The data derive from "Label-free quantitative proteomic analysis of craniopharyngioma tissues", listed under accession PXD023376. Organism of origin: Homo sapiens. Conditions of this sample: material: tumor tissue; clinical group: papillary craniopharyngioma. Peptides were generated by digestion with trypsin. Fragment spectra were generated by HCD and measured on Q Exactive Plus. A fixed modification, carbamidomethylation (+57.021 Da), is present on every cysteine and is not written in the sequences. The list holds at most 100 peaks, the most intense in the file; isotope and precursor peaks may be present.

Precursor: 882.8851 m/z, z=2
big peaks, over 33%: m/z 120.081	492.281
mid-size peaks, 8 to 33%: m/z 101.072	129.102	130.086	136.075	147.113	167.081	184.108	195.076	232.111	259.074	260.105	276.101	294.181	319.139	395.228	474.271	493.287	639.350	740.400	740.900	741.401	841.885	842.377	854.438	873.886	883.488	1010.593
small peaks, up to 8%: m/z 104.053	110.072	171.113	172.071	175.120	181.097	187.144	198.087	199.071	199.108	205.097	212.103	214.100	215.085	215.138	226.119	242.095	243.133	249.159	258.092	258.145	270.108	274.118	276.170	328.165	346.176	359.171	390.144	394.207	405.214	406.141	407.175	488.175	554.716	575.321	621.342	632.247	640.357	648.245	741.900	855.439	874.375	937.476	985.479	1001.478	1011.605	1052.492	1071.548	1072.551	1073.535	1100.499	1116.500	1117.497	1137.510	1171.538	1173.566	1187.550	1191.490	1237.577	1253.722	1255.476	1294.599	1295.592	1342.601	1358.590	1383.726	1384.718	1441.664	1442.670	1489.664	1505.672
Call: QM[+15.9949]FGNADMNTFPTFK [0.60]; alternatively QMFGNADM[+15.9949]NTFPTFK [0.30]
Localization is not certain.
Taxon: Homo sapiens; Neutral mass: 1763.756 Da
Labelled peaks, taking the likeliest candidate:
mz,ion
147.113,y(1)
294.181,y(2)
395.228,y(3)
492.281,y(4)
639.350,y(5)
740.400,y(6)
854.438,y(7)
985.479,y(8)
1100.499,y(9)
1171.538,y(10)
1342.601,y(12)
1489.664,y(13)
276.101,b(2)
129.102,y(1)-H2O
130.086,y(1)-NH3
276.170,y(2)-H2O
474.271,y(4)-H2O
621.342,y(5)-H2O
212.103,b(2)-CH4SO
258.092,b(2)-H2O
259.074,b(2)-NH3
359.171,b(3)-CH4SO
406.141,b(3)-NH3
648.245,b(6)-NH3
1255.476,b(11)-H2O
101.072,a(1)
873.886,parent-H2O++
874.375,parent-NH3++
171.113,internal-PT-CO
172.071,internal-GN
181.097,internal-PT-H2O
199.108,internal-PT
205.097,internal-FG
319.139,internal-FGN
328.165,internal-TFP-H2O
346.176,internal-TFP
104.053,imm M
120.081,imm F
493.287,y(4) M+1
640.357,y(5) M+1
855.439,y(7) M+1